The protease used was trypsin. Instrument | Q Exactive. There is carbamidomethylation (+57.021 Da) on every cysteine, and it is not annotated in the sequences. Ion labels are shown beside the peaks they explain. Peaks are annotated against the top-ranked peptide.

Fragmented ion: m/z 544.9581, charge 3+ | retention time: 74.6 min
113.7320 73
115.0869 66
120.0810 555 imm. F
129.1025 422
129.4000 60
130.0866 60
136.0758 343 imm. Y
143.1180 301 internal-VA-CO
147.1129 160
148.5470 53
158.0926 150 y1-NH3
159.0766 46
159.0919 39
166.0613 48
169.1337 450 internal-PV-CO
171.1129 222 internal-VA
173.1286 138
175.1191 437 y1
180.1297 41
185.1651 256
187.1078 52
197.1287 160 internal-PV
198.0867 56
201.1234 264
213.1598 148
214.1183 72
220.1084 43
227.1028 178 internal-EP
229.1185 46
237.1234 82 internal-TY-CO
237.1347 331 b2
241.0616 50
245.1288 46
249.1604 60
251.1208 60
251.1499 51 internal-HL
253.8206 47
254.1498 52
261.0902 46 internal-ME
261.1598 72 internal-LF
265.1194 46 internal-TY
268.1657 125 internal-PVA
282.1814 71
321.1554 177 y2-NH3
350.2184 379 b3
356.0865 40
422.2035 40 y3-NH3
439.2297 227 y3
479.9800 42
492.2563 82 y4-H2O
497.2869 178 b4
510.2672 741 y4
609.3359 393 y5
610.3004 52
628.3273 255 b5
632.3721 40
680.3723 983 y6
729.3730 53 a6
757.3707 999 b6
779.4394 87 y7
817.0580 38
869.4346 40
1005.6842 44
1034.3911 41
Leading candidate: VHLFMEPVAVATYR
Confidence: 0.99
Could also be: -
PTMs: none
Precursor error: +1.9 ppm
Explained intensity: 74%
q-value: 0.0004
Order not shown by the fragments: V1-H2, T12-Y13